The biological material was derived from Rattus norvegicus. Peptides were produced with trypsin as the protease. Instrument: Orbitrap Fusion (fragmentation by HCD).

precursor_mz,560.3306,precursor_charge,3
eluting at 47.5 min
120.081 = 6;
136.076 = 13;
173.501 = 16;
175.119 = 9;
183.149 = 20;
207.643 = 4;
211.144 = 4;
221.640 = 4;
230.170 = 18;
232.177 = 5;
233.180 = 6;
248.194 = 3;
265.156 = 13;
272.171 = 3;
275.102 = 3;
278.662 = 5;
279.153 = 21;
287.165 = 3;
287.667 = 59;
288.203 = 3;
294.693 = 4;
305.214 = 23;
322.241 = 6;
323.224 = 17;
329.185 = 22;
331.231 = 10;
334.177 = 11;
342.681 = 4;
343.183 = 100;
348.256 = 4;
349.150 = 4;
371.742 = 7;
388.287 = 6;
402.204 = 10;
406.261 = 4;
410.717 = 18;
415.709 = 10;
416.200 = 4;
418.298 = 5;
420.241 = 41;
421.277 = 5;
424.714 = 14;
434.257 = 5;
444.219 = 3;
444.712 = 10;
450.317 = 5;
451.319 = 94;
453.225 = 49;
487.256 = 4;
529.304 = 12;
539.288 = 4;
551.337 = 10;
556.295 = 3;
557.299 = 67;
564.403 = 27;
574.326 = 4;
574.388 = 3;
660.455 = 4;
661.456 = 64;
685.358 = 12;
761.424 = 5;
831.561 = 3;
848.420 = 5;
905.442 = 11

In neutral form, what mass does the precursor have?
That works out to 1677.970 Da: (m/z − 1.00728) × 3.

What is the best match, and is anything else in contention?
{"[+304.2071]-DHQYGLPIK[+304.2071]": "99%"}

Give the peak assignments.
mz,ion
451.319,y1
564.403,y2
661.456,y3
331.231,y3++
831.561,y5
420.241,b1
557.299,b2
279.153,b2++
685.358,b3
343.183,b3++
848.420,b4
424.714,b4++
905.442,b5
453.225,b5++
539.288,b2-H2O
334.177,b3-H2O++
415.709,b4-H2O++
416.200,b4-NH3++
444.219,b5-H2O++
444.712,b5-NH3++
529.304,a2
183.149,int LP-CO
211.144,int LP
349.150,int QYG
136.076,imm Y
305.214,cleaved tag